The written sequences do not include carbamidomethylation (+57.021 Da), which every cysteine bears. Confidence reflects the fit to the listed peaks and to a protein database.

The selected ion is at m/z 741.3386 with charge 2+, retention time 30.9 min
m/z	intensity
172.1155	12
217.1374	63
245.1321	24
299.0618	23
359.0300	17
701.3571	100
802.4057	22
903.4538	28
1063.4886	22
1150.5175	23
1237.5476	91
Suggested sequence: MLSSCTTPQEATR 99%
PTMs: only the fixed ones; Calculated monoisotopic mass: 1480.6650 Da; Bond coverage: 6 of 12; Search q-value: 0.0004; Protein match: Trifunctional enzyme subunit alpha, mitochondrial (Hadha, Q8BMS1)
Peak annotations: 217.1374 a2, 245.1321 b2, 701.3571 y6, 802.4057 y7, 903.4538 y8, 1063.4886 y9, 1150.5175 y10, 1237.5476 y11

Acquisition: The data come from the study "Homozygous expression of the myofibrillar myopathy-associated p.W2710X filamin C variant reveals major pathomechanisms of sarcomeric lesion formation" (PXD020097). Source species: Mus musculus. The study examines homozygous knock-in mice carrying the myofibrillar myopathy-associated filamin C p.W2711X truncation to uncover mechanisms of sarcomeric lesion formation. Type I and type II fibers were laser-microdissected from soleus muscle of homozygous and wild-type mice and compared by label-free spectral-counting proteomics. Conditions of this sample: material: soleus muscle fiber sarcoplasm, laser-microdissected; extract: tryptic digest. The protease used was trypsin. Instrument | Q Exactive.